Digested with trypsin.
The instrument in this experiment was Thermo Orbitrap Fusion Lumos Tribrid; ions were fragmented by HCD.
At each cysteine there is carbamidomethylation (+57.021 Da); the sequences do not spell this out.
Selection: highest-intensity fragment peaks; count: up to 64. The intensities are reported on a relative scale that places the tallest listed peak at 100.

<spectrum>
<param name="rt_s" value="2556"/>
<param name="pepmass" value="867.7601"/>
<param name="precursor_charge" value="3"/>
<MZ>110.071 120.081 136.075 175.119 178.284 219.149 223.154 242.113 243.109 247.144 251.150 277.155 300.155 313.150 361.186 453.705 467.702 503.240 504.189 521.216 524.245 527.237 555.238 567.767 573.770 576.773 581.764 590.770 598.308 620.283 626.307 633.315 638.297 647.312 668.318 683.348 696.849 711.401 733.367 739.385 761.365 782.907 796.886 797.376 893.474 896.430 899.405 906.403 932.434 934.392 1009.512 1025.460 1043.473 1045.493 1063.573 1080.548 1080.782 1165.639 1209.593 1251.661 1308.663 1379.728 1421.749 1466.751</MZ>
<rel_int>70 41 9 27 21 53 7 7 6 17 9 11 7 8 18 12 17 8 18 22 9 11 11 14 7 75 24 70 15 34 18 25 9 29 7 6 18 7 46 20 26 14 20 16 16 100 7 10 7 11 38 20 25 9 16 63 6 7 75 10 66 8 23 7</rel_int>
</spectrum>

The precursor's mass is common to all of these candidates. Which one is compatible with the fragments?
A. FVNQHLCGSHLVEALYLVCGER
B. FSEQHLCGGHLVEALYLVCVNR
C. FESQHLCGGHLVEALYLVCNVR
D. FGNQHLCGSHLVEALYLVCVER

A = FVNQHLCGSHLVEALYLVCGER.

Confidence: very high, 99%
Marked peaks: 110.071: imm(H), 120.081: imm(F), 136.075: imm(Y), 175.119: y1, 219.149: a2, 223.154: internal HL-CO, 243.109: internal NQ, 247.144: b2, 251.150: internal HL, 277.155: internal LY, 300.155: internal VEA, 361.186: b3, 504.189: y4-NH3, 521.216: y4, 581.764: b10-H2O^2, 590.770: b10^2, 598.308: a5, 620.283: y5, 626.307: b5, 647.312: b11^2, 696.849: b12^2, 733.367: y6, 739.385: b6, 761.365: b13^2, 796.886: b14^2, 896.430: y7, 1009.512: y8, 1025.460: b9-H2O, 1043.473: b9, 1080.548: y9, 1209.593: y10, 1308.663: y11, 1421.749: y12